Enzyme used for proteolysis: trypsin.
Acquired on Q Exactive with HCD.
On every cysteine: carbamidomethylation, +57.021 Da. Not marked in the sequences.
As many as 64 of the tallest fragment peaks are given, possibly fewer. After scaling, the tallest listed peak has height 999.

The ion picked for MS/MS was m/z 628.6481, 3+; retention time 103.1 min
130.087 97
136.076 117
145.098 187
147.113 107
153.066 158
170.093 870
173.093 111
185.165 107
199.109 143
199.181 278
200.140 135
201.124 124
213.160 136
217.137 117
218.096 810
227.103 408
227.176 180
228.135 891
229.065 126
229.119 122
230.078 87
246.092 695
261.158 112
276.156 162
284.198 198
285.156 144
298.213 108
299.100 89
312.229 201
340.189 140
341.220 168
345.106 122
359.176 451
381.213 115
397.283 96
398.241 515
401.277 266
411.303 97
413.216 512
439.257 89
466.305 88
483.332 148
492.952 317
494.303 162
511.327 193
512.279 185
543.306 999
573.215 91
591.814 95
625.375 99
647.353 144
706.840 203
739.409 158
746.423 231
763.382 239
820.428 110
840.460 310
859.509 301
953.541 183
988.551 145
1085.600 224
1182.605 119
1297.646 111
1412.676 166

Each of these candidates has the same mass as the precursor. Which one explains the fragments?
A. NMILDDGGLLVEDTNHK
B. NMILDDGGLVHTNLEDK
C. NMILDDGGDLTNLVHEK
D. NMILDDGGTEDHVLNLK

C. Totals of matched b and y ions: 9 for A, 9 for B, 16 for C and 9 for D.

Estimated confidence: 99%
Explained peaks:
218.096: a2
246.092: b2
413.216: y3
359.176: b3
840.460: y7
763.382: y14 2+
706.840: y13 2+
512.279: y4
953.541: y8
1412.676: y13
276.156: y2
739.409: y6
229.065: b2-NH3
345.106: internal DDGG
1182.605: y11
1297.646: y12
147.113: y1
625.375: y5
130.087: y1-NH3
591.814: y11 2+
230.078: internal DGG